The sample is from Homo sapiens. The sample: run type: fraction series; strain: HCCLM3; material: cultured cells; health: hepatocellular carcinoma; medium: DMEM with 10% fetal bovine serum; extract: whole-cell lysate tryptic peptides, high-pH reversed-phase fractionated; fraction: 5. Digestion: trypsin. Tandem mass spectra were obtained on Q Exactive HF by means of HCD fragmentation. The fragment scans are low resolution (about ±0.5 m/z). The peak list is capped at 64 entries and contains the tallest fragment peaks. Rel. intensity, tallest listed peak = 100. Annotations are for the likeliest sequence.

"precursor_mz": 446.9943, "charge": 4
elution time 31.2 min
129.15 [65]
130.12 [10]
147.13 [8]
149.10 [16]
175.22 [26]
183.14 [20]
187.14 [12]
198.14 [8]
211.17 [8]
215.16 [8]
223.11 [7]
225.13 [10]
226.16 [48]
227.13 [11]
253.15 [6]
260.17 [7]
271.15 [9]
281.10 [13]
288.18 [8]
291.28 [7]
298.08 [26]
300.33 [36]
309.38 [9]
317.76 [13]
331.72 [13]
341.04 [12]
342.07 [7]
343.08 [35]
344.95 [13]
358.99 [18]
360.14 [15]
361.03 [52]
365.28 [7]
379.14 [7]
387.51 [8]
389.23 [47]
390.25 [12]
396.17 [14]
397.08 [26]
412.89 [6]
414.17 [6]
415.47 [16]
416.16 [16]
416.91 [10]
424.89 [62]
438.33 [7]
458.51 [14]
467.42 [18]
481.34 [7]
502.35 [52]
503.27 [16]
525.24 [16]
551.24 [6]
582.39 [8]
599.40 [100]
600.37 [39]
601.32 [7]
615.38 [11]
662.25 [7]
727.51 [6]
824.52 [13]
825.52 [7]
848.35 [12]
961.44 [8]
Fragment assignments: y1 175.22, y2-NH3 271.15, y2 288.18, b2 298.08, y5^2 300.33, b5^2 331.72, b3-H2O 379.14, y3 389.23, y3 M+1 390.25, b6^2 or b10^3 396.17, b3 397.08, y7^2 412.89, b7-NH3^2 or b7-H2O^2 416.16, b7^2 424.89, b8^2 481.34, y4 502.35, y4 M+1 503.27, b4 525.24, y5-NH3 582.39, y5 599.40, y5 M+1 600.37, b5 662.25, y6 727.51, y7 824.52, y7 M+1 825.52, b7 848.35, b8 961.44
Call: C[Carbamidomethyl]HVQHEGLPKPLTLR
Assignment confidence: confident
Modified residues: carbamidomethylation on C1 | Elemental formula: C78H129N25O21S | Precursor mass error: -1.9 ppm | Explained intensity: 52% | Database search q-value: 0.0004 | Neutral mass: 1783.948 Da | Residues the ladder does not order: C1-H2, E6-G7